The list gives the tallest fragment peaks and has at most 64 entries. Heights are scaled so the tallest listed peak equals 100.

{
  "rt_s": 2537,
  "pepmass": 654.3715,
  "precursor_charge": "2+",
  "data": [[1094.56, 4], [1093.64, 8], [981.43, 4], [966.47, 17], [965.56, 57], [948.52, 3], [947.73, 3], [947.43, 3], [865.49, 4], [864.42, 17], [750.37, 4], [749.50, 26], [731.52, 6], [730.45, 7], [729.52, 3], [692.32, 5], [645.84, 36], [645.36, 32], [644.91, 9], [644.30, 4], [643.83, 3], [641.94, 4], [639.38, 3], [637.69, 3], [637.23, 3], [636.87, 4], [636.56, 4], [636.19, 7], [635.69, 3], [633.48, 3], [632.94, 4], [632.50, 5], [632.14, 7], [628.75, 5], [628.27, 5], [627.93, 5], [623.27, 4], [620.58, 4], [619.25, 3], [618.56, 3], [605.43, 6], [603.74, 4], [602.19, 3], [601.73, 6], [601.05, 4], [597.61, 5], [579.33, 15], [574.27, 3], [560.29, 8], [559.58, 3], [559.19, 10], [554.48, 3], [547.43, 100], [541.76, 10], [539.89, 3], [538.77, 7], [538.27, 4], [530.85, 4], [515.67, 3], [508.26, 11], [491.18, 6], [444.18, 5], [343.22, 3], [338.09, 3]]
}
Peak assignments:
338.09  y2
508.26  y4
579.33  y5
692.32  y6
749.50  y7
864.42  y8
965.56  y9
1093.64  y10
547.43  y10++
343.22  b3
444.18  b4
559.19  b5
729.52  b7
947.43  y9-H2O
645.84  p-H2O++
750.37  y7 isotope
865.49  y8 isotope
966.47  y9 isotope
1094.56  y10 isotope
Leading candidate: TLKTDGIAGLYR
Confidence in the match: 99%
Lower-ranked matches: -
Error: +3.0 ppm; Backbone bonds with an ion: 8 of 11; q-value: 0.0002; Organism: Arabidopsis thaliana

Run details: Sample source (organism): Arabidopsis thaliana. Sample details: strain: Col-0; material: seedlings; time: 12 days growth; extract: Strep-Tactin affinity purification of TST-AGO1 complexes. Proteins were subjected to digestion with trypsin. Mass spectrometer: Orbitrap Fusion. Fragmentation method: CID. The fragment scans are low resolution (about ±0.5 m/z).